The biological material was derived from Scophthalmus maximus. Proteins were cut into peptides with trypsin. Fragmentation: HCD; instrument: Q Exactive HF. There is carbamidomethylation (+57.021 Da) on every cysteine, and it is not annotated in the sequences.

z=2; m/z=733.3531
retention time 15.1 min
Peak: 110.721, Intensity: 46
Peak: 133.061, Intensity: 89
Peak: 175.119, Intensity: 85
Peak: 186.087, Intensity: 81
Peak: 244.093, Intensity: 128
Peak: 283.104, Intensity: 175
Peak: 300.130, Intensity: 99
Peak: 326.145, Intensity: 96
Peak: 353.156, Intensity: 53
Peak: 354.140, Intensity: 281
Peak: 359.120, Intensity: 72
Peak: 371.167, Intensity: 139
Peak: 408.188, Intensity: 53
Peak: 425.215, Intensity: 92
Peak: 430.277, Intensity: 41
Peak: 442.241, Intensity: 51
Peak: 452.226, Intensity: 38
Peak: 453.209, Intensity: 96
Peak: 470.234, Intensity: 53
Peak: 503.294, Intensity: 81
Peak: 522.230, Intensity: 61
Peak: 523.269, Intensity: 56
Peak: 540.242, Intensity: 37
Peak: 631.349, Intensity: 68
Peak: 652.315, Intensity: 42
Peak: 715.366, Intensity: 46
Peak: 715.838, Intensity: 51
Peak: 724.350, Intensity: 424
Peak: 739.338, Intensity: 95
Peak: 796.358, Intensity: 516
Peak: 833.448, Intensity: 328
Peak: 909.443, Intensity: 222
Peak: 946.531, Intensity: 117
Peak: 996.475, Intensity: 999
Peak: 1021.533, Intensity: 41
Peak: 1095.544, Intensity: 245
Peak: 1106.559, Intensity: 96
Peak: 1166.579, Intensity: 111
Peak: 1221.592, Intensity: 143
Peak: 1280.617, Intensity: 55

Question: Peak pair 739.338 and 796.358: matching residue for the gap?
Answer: Measured gap 57.020 versus residue mass 57.021: a match to glycine (G).

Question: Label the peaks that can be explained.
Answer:
ion	m/z
y1+ +R	175.119
y6+	739.338
y7+ +G	796.358
y8+ +L	909.443
y9+ +S	996.475
y10+ +V	1095.544
y11+ +A	1166.579
y12+ +N	1280.617
b2+ +QG	186.087
b3+ +N	300.130
b4+ +A	371.167
b5+ +V	470.234
b3-NH3+	283.104
b4-H2O+	353.156
b4-NH3+	354.140
b5-H2O+	452.226
b5-NH3+	453.209
b6-NH3+	540.242
a5+	442.241
precursor-H2O++	724.350

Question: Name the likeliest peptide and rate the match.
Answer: QGNAVSLGSEYQGR, 99%

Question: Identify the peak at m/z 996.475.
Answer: Assignment for m/z 996.475: y9+, i.e. the last 9 residues (SLGSEYQGR), charge 1+.